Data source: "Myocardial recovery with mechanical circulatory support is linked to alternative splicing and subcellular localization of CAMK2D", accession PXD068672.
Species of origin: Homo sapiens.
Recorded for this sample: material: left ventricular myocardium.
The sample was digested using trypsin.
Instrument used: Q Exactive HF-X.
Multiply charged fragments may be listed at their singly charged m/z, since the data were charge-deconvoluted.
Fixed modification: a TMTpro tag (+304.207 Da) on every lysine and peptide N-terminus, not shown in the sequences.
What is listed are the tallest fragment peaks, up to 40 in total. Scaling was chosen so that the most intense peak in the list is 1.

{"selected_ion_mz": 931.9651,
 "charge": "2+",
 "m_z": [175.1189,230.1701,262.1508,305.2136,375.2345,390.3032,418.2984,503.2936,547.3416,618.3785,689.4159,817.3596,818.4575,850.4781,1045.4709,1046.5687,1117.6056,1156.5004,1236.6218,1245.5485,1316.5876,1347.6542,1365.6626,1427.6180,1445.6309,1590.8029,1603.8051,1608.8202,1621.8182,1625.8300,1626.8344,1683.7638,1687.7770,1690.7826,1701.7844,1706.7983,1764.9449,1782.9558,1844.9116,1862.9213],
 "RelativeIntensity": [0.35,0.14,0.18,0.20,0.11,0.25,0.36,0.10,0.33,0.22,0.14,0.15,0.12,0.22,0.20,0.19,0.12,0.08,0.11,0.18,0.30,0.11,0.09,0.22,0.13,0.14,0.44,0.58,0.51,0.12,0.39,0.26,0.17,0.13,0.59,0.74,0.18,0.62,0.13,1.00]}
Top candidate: LEAAEDIAY(ph)QLSR (prob. 99%)
Modifications: phosphorylation on Y9; Elemental formula: C72[13C]7H129N18[15N]2O29P; Precursor error: +0.5 ppm; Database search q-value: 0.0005; Protein match: Prohibitin 1 (PHB1, P35232); Observed mass: 1861.916 Da; Order not fixed by the main ion series: D6-I7
Marked peaks:
175.1189  y1 +R
262.1508  y2 +S
375.2345  y3 +L
503.2936  y4 +Q
817.3596  y6 +AY(ph)
1045.4709  y8 +DI
1245.5485  y10 +AE
1316.5876  y11 +A
1445.6309  y12 +E
418.2984  b1 +L
547.3416  b2 +E
618.3785  b3 +A
689.4159  b4 +A
818.4575  b5 +E
1046.5687  b7 +DI
1117.6056  b8 +A
1156.5004  y9-H2O
1427.6180  y12-H2O
390.3032  a1
1862.9213  precursor
305.2136  intact tag